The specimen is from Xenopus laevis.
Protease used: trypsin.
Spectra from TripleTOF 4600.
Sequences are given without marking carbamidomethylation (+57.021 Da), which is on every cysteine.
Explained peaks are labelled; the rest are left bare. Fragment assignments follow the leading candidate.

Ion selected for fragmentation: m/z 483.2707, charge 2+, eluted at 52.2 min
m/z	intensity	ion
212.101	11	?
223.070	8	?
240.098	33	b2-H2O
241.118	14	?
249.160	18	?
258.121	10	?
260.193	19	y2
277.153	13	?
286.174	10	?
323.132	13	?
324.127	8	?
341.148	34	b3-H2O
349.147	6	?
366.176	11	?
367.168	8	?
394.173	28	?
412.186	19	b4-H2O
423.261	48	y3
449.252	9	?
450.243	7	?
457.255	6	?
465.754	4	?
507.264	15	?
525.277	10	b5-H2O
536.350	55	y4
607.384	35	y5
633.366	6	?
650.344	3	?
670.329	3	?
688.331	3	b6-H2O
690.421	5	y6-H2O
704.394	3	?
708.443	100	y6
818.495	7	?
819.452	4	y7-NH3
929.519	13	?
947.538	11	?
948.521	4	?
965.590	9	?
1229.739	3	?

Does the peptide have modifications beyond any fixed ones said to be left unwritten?
Negative.

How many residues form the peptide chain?
8 amino acid residues.

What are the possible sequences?
1. EQTAIYIK, probability 99%

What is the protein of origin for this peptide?
Cytochrome b-c1 complex subunit 1, mitochondrial (XELAEV_18024007mg, A0A974D564), residues 171 to 178 (shared; other genes: 1).

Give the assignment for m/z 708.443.
The ion y6 gives the peak at m/z 708.443; it corresponds to the last 6 residues (TAIYIK), charge 1+.

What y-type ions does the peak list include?
y2, y3, y4, y5 and y6.

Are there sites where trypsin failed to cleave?
None present.